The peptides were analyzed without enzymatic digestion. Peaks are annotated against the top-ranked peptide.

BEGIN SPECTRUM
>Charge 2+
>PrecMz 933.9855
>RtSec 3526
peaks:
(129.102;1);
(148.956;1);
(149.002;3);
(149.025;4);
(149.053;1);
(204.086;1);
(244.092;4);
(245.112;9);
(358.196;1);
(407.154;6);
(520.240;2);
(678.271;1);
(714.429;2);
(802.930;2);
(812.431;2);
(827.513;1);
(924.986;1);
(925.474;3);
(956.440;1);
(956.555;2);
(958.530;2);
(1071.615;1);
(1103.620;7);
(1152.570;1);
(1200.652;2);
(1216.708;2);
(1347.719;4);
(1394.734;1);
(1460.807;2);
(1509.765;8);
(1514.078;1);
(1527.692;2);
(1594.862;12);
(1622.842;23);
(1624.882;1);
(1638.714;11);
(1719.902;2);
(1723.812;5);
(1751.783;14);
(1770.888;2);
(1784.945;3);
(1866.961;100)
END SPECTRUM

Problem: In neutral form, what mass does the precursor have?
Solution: Subtract 1.00728 from the m/z and multiply the result by 2: 1865.956 Da.

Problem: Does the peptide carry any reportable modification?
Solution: Nope.

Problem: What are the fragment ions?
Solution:
245.112  y2+ +PE
358.196  y3+ +I
958.530  y8+
1071.615  y9+ +L
1200.652  y10+ +E
1347.719  y11+ +F
1460.807  y12+ +I
812.431  y13++ +Y
244.092  b2+ +DQ
407.154  b3+ +Y
520.240  b4+ +I
1152.570  b9+
1509.765  b12+ +KTQ
1622.842  b13+ +I
1719.902  b14+ +P
802.930  b13-H2O++
1594.862  a13+
925.474  parent-NH3++
1866.961  parent+

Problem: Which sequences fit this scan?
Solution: DQYIFELSRKTQIPE (99%)

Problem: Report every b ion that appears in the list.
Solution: b2, b3, b4, b9, b12, b13 and b14.

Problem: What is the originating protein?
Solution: Vitamin D-binding protein (GC, Q3MHN5), residues 343 to 357.

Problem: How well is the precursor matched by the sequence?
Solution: Calculation gives m/z 933.9834, hence an error of +2.2 ppm.

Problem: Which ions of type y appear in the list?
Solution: y2, y3, y8, y9, y10, y11, y12 and y13.